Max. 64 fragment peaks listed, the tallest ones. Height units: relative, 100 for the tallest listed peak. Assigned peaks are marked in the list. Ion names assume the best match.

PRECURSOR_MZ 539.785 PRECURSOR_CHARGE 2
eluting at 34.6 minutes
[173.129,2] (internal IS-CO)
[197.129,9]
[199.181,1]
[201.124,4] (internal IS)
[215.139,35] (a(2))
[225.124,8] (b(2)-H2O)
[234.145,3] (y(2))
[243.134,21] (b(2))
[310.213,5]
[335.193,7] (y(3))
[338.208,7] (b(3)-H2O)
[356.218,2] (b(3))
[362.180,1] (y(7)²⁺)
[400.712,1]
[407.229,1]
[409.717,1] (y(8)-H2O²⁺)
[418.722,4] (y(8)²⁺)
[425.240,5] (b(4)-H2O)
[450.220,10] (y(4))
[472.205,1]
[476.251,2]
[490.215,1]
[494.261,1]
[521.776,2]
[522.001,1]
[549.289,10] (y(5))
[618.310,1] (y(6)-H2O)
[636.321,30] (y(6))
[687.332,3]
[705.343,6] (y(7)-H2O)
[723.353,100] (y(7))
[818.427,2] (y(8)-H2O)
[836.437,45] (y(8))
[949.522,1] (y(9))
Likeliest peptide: ELISSVDTSK (near certain, 99%)
Explained intensity: 91%; Bonds covered: 8 of 9; Protein match: Conserved domain protein (cbdbA1024, A0A916KMN4); Species: Dehalococcoides mccartyi; Measured neutral mass: 1077.555 Da; Order not shown by the fragments: S9-K10

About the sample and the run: The sample was taken from Dehalococcoides mccartyi CBDB1. Recorded for this sample: strain: CBDB1; material: cells; medium: carbonate-buffered synthetic medium with acetate, hydrogen and 1,2,3-trichlorobenzene. Protease: trypsin.